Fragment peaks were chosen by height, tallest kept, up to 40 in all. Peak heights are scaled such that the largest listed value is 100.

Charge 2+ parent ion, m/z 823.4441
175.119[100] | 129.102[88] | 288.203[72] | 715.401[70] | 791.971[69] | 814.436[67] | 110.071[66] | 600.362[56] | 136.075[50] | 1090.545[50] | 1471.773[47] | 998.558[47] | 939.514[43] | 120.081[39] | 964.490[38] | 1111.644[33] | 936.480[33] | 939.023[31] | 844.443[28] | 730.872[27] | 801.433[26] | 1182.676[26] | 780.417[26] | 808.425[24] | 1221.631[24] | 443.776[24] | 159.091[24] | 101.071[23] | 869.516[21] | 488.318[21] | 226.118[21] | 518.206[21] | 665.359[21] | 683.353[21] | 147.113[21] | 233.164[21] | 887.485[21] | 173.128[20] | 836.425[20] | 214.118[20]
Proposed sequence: SETEALEELRSILR
Estimated confidence: near certain
Molecular formula: C69H120N20O26
Theoretical neutral mass: 1644.8683 Da
Bonds covered: 7 of 13
Protein match: Glycine dehydrogenase (decarboxylating) (gcvP, B2UNH4)
Position in protein: 56-69
Species: Akkermansia muciniphila
Neutral mass: 1644.874 Da
Fragment annotation: 175.119 y1 | 288.203 y2 | 443.776 y7^2 | 488.318 y4 | 518.206 b5 | 600.362 y10^2 | 715.401 y12^2 | 814.436 parent-18^2 | 869.516 y7-17 | 998.558 y8-17 | 1111.644 y9-17 | 1182.676 y10-17 | 1471.773 b13

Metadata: The origin of the sample is Akkermansia muciniphila ATCC BAA-835. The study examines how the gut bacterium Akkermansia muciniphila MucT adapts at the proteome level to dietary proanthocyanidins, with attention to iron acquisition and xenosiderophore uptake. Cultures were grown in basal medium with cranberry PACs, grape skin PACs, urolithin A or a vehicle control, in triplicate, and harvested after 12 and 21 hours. Sample details: strain: MucT (ATCC BAA-835); material: cells; medium: basal medium; treatment: vehicle control; time: 12 h. The protease here was trypsin. Tandem mass spectra were obtained on Orbitrap Exploris 480 by means of HCD fragmentation.